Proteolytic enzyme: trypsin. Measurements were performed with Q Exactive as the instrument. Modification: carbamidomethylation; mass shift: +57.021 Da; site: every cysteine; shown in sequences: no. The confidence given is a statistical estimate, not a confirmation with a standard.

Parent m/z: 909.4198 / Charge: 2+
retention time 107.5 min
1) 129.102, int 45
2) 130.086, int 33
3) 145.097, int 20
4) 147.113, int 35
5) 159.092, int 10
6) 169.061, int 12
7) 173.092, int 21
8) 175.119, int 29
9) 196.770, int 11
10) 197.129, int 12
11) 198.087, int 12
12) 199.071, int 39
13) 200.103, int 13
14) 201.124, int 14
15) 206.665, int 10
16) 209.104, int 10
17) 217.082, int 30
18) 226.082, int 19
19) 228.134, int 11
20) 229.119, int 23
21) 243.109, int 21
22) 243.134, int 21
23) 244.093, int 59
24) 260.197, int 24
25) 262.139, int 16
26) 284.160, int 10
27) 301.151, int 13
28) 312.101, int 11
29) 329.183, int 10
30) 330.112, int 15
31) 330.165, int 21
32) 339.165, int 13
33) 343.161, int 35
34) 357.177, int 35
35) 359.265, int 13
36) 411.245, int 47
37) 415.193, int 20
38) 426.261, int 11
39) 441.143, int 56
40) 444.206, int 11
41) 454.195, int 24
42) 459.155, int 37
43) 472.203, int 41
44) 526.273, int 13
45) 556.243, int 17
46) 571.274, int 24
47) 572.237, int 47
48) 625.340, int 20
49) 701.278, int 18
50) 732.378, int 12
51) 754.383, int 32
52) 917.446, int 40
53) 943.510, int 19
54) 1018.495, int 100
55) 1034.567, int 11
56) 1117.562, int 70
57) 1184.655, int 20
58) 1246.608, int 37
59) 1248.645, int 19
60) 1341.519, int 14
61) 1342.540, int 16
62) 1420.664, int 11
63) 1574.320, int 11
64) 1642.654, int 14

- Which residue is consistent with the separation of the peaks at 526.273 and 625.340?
  The gap equals 99.067 and corresponds to valine (V), which has a residue mass of 99.068.

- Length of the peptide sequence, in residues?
  15 residues in total.

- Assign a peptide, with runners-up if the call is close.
  (pyro)-QMSELEVTYEVDHVR [99%]

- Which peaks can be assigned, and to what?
  y1 (175.12); y3 (411.25); y4 (526.27); y5 (625.34); y6 (754.38); y7 (917.45); y8 (1018.50); y9 (1117.56); y10 (1246.61); b3 (330.11); b4 (459.16); b5 (572.24); b6 (701.28); b3-18 (312.10); b4-18 (441.14); SEL internal (330.17)

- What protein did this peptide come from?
  L-threonine 3-dehydrogenase, mitochondrial (tdh, A0A8P4K1G0), residues 311 to 325.

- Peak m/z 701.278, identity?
  That peak, m/z 701.278, is b6: the first 6 residues (QMSELE), charge 1+.

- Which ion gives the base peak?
  The ion observed at m/z 1018.495 is y8. It represents the last 8 residues (TYEVDHVR), charge 1+.

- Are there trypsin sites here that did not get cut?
  No, none.